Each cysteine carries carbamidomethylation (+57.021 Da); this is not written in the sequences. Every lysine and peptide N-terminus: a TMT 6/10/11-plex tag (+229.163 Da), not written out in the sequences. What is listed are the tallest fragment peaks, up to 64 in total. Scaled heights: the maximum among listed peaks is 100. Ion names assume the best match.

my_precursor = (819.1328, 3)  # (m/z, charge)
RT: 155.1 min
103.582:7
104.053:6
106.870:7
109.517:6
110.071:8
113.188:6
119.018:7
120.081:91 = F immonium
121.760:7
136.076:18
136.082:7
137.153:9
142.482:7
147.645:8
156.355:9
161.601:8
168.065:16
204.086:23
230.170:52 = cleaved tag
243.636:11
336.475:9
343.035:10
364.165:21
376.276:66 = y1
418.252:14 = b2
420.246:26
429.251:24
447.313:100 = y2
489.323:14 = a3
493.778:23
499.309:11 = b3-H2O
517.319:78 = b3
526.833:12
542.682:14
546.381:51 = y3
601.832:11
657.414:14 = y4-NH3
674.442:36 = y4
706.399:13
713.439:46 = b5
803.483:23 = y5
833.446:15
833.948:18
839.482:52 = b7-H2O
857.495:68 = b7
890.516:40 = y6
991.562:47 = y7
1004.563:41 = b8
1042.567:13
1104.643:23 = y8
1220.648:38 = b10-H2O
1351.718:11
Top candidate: TSVPVGSFFSLLTSEQVAK
Reliability: almost certain, 99%
Calculated monoisotopic mass: 2454.3776 Da | Error: -0.4 ppm | Protein match: Aminoglycoside phosphotransferase domain-containing protein (ACAD10, A0ABI8ACX2) | Neutral mass: 2454.377 Da

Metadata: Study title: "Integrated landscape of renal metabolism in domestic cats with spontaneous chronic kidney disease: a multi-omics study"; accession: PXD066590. The sample analysed here came from Felis catus. Recorded for this sample: material: kidney medulla. Protease: trypsin. Instrument: Orbitrap Fusion Lumos.